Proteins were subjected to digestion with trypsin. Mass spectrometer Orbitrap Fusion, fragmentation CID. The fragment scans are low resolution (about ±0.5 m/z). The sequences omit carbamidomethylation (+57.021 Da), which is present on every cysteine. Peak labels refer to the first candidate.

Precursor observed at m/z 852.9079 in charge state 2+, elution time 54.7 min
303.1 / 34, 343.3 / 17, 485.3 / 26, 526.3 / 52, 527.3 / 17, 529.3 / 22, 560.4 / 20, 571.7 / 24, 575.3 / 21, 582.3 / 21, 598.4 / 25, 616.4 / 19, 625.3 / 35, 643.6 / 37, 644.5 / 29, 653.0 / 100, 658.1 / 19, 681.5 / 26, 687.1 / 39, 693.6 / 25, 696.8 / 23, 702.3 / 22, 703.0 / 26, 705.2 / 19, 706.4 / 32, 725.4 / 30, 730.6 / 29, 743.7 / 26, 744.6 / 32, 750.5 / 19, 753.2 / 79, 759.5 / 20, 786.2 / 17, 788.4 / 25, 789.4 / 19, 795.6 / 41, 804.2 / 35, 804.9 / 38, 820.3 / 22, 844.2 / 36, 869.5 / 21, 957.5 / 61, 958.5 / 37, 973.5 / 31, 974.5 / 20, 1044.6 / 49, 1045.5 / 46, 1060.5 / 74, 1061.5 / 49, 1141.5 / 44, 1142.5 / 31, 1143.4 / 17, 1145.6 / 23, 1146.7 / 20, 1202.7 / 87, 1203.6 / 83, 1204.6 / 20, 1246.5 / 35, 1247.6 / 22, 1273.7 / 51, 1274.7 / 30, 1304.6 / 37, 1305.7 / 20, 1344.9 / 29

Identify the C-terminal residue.
Lysine, symbol K.

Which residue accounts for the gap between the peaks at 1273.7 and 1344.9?
They sit 71.2 apart, and that matches alanine (A) (residue mass 71.0).

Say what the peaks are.
y12 = 1202.7; y12 13C = 1203.6; y15++ = 753.2; y9 = 957.5; y13 = 1273.7; y10 = 1044.6; y9 13C = 958.5; p-H2O++ = 844.2; y13 13C = 1274.7; y14 = 1344.9; b5-H2O = 485.3; y11 = 1145.6; y5 = 575.3; y11 13C = 1146.7; b6 = 560.4; b3-H2O = 343.3

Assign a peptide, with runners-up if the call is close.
{"TVCAAGTSPVGEIGEEK": 0.99}